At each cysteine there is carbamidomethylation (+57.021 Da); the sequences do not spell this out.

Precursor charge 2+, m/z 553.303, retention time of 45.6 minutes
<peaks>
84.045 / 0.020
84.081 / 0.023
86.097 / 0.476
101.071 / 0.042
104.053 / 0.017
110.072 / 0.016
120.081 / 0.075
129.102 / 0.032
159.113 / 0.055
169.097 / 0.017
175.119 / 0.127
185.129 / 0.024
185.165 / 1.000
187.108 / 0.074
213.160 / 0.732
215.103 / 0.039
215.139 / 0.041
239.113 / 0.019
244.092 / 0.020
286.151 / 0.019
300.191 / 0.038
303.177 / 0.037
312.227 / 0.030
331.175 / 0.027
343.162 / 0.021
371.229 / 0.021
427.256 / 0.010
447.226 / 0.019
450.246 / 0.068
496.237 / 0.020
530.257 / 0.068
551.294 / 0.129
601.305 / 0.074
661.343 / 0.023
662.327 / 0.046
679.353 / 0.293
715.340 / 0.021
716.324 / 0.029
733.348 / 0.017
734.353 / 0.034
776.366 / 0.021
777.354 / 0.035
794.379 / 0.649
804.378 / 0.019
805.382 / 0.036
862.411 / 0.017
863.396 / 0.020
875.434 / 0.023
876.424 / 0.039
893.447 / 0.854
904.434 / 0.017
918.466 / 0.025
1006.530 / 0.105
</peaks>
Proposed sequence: VLVDQTFQR
ID confidence: 99%
Competing matches: none
Mods: none; Formula: C49H80N14O15; Calculated mass: 1104.5928 Da; Explained intensity: 88%; Precursor neutral mass: 1104.591 Da
Peak labels:
immonium Q-NH3	84.045
immonium L/I	86.097
immonium Q	101.071
immonium F	120.081
y1	175.119
a2	185.165
int(VD-CO)	187.108
b2	213.160
int(VD)	215.103
int(DQ)	244.092
y2-NH3	286.151
y2	303.177
b3	312.227
y5-H2O²⁺	331.175
int(VDQ)	343.162
b4	427.256
y7²⁺	447.226
y3	450.246
y4	551.294
y5-H2O	661.343
y5-NH3	662.327
y5	679.353
y6-H2O	776.366
y6-NH3	777.354
y6	794.379
y7-H2O	875.434
y7-NH3	876.424
y7	893.447
y8	1006.530

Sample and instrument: organism=Methylocystis hydrogenophila. Sample conditions: strain: SC2; material: cells. The digestion used trypsin. Instrument = Q Exactive.